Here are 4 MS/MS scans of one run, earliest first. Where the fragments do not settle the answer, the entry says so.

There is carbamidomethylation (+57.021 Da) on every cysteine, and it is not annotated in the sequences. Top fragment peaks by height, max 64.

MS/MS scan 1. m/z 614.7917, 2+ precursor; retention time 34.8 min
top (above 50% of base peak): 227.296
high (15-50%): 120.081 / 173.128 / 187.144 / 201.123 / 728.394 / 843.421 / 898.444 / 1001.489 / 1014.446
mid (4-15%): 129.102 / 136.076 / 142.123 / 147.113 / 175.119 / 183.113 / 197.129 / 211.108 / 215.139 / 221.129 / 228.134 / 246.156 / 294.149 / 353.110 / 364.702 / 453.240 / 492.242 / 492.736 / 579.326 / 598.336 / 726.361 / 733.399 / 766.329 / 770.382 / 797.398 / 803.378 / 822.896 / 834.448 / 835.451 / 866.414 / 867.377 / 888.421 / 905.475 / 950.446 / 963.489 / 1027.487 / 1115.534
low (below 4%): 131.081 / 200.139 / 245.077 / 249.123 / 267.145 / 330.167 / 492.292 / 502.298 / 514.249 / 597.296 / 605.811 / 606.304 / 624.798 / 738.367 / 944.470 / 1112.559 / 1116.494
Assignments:
  147.11 y1
  294.15 y2
  766.33 y6
  867.38 y7
  1014.45 y8
  215.14 b2
  129.10 y1-H2O
  803.38 y7-CH4SO
  950.45 y8-CH4SO
  197.13 b2-H2O
  187.14 a2
  120.08 F immonium
Putative peptide: LTFTEEVDM[+15.9949]K
Probability correct: 85%
Chemical formula: C53H85N11O20S | Protein match: Inter-alpha-trypsin inhibitor heavy chain H3 (ITIH3, Q06033) | Observed mass: 1227.569 Da

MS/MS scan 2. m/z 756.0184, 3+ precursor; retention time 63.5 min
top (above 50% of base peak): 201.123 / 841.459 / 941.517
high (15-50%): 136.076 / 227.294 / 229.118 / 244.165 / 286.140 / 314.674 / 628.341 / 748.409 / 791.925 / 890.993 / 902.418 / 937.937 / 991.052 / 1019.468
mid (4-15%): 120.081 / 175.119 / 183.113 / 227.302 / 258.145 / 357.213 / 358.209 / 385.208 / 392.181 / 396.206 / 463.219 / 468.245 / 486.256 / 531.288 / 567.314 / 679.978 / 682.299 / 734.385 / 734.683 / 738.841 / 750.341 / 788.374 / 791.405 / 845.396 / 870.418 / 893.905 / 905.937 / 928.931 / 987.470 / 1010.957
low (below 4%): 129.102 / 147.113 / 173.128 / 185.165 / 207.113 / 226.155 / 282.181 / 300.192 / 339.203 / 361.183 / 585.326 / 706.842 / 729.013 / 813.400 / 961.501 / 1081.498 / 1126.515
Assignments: none
Putative peptide: unidentified
Observed mass: 2265.033 Da

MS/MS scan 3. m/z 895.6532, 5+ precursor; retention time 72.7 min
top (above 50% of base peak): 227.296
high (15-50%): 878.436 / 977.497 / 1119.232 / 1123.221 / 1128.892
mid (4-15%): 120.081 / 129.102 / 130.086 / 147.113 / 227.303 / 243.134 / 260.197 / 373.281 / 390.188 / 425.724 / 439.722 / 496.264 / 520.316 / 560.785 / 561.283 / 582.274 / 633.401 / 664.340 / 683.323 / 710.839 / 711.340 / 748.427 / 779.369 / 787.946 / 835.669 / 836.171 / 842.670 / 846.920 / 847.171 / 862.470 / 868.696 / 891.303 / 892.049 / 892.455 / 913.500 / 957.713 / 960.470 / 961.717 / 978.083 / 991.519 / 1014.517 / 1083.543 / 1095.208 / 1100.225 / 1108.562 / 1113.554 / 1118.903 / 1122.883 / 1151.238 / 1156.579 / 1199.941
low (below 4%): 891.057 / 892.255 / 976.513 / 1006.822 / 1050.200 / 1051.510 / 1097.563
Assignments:
  147.11 y1
  260.20 y2
  373.28 y3
  520.32 y4
  633.40 y5
  748.43 y6
  862.47 y7
  977.50 y8
  1118.90 y30 3+
  664.34 b6
  779.37 b7
  390.19 b7 2+
  878.44 b8
  439.72 b8 2+
  991.52 b9
  496.26 b9 2+
  560.79 b10 2+
  710.84 b13 2+
  1095.21 b30 3+
  1128.89 b31 3+
  129.10 y1-H2O
  130.09 y1-NH3
  913.50 y8-CH4SO
  960.47 y8-NH3
  892.05 prec-H2O 5+
  892.26 prec-NH3 5+
  243.13 int(LE)
  120.08 F immonium
  561.28 b10 2+ 13C
  711.34 b13 2+ 13C
  892.46 prec-NH3 5+ 13C
  1119.23 y30 3+ 13C
Putative peptide: LGEHNIDVLEGNEQFIN[-17.0265]AAKIITHPNFNGNTLDNDIM[+15.9949]LIK
Probability correct: 10%
Close rivals: LGEHNIDVLEGNEQFINAAKIITHPN[-17.0265]FNGNTLDNDIM[+15.9949]LIK (5%); LGEHNIDVLEGNEQFINAAKIITHPNFN[-17.0265]GNTLDNDIM[+15.9949]LIK (5%); LGEHNIDVLEGNEQFINAAKIITHPNFNGN[-17.0265]TLDNDIM[+15.9949]LIK (5%)
The peaks do not settle the modification site.
Observed mass: 4473.230 Da

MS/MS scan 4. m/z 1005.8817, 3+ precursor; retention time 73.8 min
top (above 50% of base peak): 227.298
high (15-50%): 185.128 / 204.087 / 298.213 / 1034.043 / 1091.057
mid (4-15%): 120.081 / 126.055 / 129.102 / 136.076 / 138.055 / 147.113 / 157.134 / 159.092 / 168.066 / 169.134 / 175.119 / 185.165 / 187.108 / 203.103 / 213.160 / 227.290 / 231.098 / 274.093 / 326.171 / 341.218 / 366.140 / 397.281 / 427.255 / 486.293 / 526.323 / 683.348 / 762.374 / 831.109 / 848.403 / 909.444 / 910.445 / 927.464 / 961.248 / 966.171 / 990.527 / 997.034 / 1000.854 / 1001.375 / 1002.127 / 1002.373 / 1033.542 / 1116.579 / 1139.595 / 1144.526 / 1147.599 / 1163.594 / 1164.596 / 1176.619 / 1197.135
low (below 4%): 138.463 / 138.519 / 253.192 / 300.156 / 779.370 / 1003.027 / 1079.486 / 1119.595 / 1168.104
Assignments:
  147.11 y1
  486.29 y4
  1119.60 y9
  990.53 y16 2+
  1034.04 y17 2+
  1091.06 y18 2+
  1147.60 y19 2+
  1197.14 y20 2+
  185.13 b2
  298.21 b3
  397.28 b4
  526.32 b5
  129.10 y1-H2O
  157.13 a2
  326.17 int(VEP)
  427.26 int(LLAE)
  136.08 Y immonium
Putative peptide: ALLVEPVINSYLLAERDLYLEN[+0.9840]PEIK
Probability correct: 65%
Close rivals: ALLVEPVIN[+0.9840]SYLLAERDLYLENPEIK (15%)
The peaks do not settle the modification site.
Observed mass: 3014.623 Da

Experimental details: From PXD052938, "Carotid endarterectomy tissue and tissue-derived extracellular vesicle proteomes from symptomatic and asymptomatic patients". Sample: Homo sapiens. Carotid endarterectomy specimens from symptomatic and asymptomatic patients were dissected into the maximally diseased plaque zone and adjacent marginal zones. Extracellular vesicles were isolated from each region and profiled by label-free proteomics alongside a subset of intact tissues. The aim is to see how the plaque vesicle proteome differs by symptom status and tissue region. The digest was prepared with trypsin. Note that the data were acquired on Orbitrap Exploris 480 with HCD fragmentation.